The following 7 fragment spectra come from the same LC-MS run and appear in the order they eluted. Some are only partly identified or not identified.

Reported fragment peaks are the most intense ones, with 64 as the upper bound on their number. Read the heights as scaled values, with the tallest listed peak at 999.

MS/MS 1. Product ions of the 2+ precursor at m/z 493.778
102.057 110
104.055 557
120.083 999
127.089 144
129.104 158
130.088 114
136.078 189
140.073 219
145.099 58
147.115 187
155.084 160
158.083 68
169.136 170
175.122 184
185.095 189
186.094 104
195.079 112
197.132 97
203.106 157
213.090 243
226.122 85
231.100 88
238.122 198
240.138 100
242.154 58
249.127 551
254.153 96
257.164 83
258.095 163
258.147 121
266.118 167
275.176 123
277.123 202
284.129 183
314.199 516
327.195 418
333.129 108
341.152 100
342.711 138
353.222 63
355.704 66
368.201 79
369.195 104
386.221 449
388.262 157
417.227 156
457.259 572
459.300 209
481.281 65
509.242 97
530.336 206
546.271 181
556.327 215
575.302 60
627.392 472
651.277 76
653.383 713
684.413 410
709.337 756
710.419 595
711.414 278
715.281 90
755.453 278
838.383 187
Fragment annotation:
- y1 +K, 147.12
- y2 +Q, 275.18
- y3 +L, 388.26
- y4 +A, 459.30
- y5 +A, 530.34
- y6 +P, 627.39
- y6²⁺, 314.20
- y7 +G, 684.41
- y7²⁺, 342.71
- y8 +A, 755.45
- b2 +ET, 231.10
- y1-H2O, 129.10
- y1-NH3, 130.09
- y2-H2O, 257.16
- y2-NH3, 258.15
- b2-H2O, 213.09
- b3-H2O, 284.13
- b4-H2O, 341.15
- b6-H2O, 509.24
- a1, 102.06
- a2, 203.11
- int. AGP, 226.12
- int. PAA, 240.14
- int. PAAL, 353.22
- int. PAALQ, 481.28
ID: ETAGPAALQK at M+1
Assignment confidence: 0.99

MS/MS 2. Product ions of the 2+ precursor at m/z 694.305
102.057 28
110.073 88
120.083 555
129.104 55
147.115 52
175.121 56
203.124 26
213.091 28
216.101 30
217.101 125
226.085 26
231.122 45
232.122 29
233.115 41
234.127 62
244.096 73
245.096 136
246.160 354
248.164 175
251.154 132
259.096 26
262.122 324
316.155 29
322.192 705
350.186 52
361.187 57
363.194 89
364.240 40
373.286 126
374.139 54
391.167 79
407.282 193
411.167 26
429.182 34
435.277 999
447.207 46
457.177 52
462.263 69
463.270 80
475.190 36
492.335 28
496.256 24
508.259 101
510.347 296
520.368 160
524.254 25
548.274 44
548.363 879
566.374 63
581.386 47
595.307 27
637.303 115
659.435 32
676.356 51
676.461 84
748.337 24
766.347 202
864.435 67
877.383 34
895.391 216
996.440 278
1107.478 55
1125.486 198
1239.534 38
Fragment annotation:
- y1 +R, 175.12
- y2 +A, 246.16
- y3 +D, 361.19
- y4 +F, 508.26
- y5 +E, 637.30
- y6 +E, 766.35
- y7 +E, 895.39
- y8 +T, 996.44
- y9 +E, 1125.49
- y10 +N, 1239.53
- b2 +FN, 262.12
- b3 +E, 391.17
- y6-H2O, 748.34
- y7-H2O, 877.38
- y9-H2O, 1107.48
- b2-NH3, 245.10
- b3-NH3, 374.14
- b4-NH3, 475.19
- a2, 234.13
- immonium E, 102.06
- immonium F, 120.08
ID: FNETEEEFDAR at M+1
Assignment confidence: 0.99

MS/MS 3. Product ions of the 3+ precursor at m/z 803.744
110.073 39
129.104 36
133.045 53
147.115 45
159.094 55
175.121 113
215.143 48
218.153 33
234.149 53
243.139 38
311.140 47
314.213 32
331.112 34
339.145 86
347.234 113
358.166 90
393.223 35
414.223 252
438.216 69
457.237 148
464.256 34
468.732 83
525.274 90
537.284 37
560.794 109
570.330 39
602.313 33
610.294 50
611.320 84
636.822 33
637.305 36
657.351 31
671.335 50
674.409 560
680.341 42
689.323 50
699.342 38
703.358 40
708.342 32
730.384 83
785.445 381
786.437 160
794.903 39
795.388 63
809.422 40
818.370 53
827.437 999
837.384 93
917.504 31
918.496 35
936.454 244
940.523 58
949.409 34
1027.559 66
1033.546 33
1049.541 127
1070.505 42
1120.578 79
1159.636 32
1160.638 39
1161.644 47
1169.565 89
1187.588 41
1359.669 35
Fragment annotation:
- y1 +K, 147.12
- y2 +A, 218.15
- y7, 730.38
- y8 +P, 827.44
- y8²⁺, 414.22
- y9 +L, 940.52
- y10 +S, 1027.56
- y11 +C(cam), 1187.59
- y13 +AT, 1359.67
- y13²⁺, 680.34
- b5, 637.31
- b6 +A, 708.34
- b7 +E, 837.38
- b8 +V, 936.45
- b8²⁺, 468.73
- b9 +I, 1049.54
- b9²⁺, 525.27
- b10 +A, 1120.58
- b10²⁺, 560.79
- b11²⁺ +T, 611.32
- y1-H2O, 129.10
- y8-H2O, 809.42
- y13-H2O²⁺, 671.34
- b11-H2O²⁺, 602.31
- int. PPTANE, 610.29
- immonium H, 110.07
- immonium C(cam), 133.05
ID: IQHEEAEVIATC(cam)SLPPTANEAK at M+1
Assignment confidence: 0.99

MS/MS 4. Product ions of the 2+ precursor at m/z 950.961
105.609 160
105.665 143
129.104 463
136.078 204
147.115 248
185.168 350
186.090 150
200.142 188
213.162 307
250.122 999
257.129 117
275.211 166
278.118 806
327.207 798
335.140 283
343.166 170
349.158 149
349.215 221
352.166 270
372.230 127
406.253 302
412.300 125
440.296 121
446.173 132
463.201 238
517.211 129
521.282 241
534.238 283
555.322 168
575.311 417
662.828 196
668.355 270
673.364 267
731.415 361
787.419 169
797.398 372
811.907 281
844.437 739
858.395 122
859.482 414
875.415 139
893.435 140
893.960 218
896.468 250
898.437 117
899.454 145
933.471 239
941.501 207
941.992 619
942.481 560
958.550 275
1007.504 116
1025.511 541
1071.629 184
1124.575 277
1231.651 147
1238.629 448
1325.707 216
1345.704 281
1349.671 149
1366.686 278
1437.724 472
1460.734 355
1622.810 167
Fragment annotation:
- y1 +K, 147.12
- y2 +K, 275.21
- y3 +M, 406.25
- y4 +D, 521.28
- y5 +F, 668.36
- y6 +E, 797.40
- y7 +V, 896.47
- y8 +E, 1025.51
- y9 +V, 1124.58
- y10 +N, 1238.63
- y11 +Q, 1366.69
- y12 +A, 1437.72
- y14 +GQ, 1622.81
- y14²⁺, 811.91
- y15²⁺ +Y, 893.44
- b2 +NY, 278.12
- b3 +G, 335.14
- b4 +Q, 463.20
- b5 +A, 534.24
- b8 +QNV, 875.42
- y1-H2O, 129.10
- y8-H2O, 1007.50
- y11-NH3, 1349.67
- b4-NH3, 446.17
- b5-NH3, 517.21
- a2, 250.12
- int. GQ, 186.09
- int. GQA, 257.13
- int. NVE, 343.17
- int. YGQ, 349.16
- immonium Y, 136.08
ID: NYGQAQNVEVEFDMKK at M+1
Assignment confidence: 0.99

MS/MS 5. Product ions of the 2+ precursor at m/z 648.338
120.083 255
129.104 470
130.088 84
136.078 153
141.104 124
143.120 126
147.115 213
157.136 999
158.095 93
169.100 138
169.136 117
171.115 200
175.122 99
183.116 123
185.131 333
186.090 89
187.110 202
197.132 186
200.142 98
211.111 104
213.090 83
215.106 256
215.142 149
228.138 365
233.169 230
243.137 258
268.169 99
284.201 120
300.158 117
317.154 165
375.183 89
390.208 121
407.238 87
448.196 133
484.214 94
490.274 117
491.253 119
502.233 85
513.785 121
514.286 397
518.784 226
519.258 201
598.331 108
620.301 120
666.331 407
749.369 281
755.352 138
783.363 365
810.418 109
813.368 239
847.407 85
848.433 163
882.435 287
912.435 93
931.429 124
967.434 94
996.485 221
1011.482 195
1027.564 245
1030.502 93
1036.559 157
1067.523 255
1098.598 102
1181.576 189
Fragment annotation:
- y1 +K, 147.12
- y4 +DQT, 491.25
- y5 +E, 620.30
- y6 +Y, 783.36
- y7 +V, 882.44
- y8 +E, 1011.48
- y10 +GL, 1181.58
- b2 +LG, 171.12
- b3 +L, 284.20
- y1-H2O, 129.10
- y1-NH3, 130.09
- a2, 143.12
- immonium Y, 136.08
ID: LGLEVYEDQTK at M+1
Assignment confidence: 0.99

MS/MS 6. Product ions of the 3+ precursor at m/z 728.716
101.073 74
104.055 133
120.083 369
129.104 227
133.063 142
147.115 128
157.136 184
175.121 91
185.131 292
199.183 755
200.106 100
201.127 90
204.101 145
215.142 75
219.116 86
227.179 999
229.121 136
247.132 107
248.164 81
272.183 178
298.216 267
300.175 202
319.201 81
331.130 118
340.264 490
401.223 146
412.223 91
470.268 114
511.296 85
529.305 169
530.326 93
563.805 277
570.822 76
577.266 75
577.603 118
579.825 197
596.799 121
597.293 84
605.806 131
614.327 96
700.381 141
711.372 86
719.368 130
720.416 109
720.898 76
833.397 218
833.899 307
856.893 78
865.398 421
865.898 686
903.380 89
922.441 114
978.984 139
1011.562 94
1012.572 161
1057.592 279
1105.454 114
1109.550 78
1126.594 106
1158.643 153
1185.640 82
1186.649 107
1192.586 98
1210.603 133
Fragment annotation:
- y1 +K, 147.12
- y2 +T, 248.16
- y3 +A, 319.20
- y16²⁺, 865.40
- b2 +II, 227.18
- b3 +I, 340.26
- y1-H2O, 129.10
- y16-CH4SO²⁺, 833.40
- a2, 199.18
- immonium Q, 101.07
- immonium M, 104.06
- y16-CH4SO²⁺+i, 833.90
- y16²⁺+i, 865.90
ID: IIILPGGGVHQDNC(cam)EM(ox)IATK at M+2
Assignment confidence: 0.65
Other contenders: IIILPGGGVHQDN(deam)C(cam)EM(ox)IATK at M+1 (0.10); IIILP(ox)GGGVHQDNC(cam)EMIATK at M+2 (0.05)

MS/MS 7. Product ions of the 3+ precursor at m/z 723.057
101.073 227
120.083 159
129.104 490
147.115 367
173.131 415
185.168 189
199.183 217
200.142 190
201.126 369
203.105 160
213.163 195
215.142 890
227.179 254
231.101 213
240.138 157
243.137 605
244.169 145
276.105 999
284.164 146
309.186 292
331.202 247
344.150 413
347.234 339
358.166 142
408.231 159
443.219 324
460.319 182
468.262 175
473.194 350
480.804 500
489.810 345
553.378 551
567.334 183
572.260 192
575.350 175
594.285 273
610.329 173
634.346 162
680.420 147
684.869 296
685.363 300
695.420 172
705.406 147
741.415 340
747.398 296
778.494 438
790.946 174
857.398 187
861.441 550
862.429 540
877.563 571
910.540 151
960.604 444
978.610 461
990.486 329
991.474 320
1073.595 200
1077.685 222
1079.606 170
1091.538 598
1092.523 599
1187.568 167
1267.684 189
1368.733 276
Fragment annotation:
- y1 +K, 147.12
- y2 +P, 244.17
- y3 +S, 331.20
- y4 +H, 468.26
- y5 +V, 567.33
- y6 +I, 680.42
- y10, 1079.61
- y12 +ST, 1267.68
- y12²⁺, 634.35
- y13 +T, 1368.73
- y13²⁺, 684.87
- y14²⁺ +I, 741.42
- y15²⁺ +V, 790.95
- b2 +IE, 243.14
- b3 +D, 358.17
- b4 +D, 473.19
- y1-H2O, 129.10
- a2, 215.14
- int. DDL, 344.15
- int. DDLV, 443.22
ID: IEDDLVITSTGNEVIVHSPK at M+1
Assignment confidence: 0.99

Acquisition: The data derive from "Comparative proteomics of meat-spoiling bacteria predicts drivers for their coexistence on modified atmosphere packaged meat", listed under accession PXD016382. Conditions of this sample: material: bacterial cells; medium: meat simulation medium; time: exponential growth phase. Cleavage enzyme: trypsin. Spectra were recorded on Q Exactive HF-X using HCD fragmentation.